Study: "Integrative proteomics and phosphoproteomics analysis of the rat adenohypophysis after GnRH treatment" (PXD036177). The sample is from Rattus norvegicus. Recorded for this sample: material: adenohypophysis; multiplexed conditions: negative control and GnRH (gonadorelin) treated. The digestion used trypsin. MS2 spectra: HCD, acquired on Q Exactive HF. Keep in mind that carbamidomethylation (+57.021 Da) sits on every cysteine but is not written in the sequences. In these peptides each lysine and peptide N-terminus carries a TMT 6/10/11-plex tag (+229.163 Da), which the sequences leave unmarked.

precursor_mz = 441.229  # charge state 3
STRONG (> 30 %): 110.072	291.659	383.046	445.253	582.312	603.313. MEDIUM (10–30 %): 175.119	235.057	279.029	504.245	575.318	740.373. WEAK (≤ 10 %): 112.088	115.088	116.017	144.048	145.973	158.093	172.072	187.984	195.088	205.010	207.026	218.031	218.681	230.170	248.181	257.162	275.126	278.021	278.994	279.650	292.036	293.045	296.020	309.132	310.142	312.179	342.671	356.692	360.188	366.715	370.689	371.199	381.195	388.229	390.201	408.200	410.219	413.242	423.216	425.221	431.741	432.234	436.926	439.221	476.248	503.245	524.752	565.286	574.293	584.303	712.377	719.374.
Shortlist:
  CNVHHGNVR (very high)
Modifications: only the fixed ones; Chemical formula: C51[13C]4H89N20[15N]O15S; Share of listed intensity explained: 69%; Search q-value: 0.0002
Labelled peaks:
- 110.072: imm. H
- 112.088: imm. R-NH3
- 158.093: y1-NH3
- 172.072: int(GN)
- 175.119: y1
- 195.088: int(HG)
- 230.170: cleaved tag
- 257.162: y2-NH3
- 275.126: int(HH)
- 291.659: y5(2+)
- 309.132: int(HGN)
- 360.188: y6(2+)
- 370.689: b4(2+)
- 388.229: y3
- 390.201: b1
- 408.200: int(HGNV)
- 439.221: b5(2+)
- 445.253: y4
- 476.248: a2
- 504.245: b2
- 524.752: b7(2+)
- 565.286: y5-NH3
- 575.318: a3
- 582.312: y5
- 603.313: b3
- 712.377: a4
- 719.374: y6
- 740.373: b4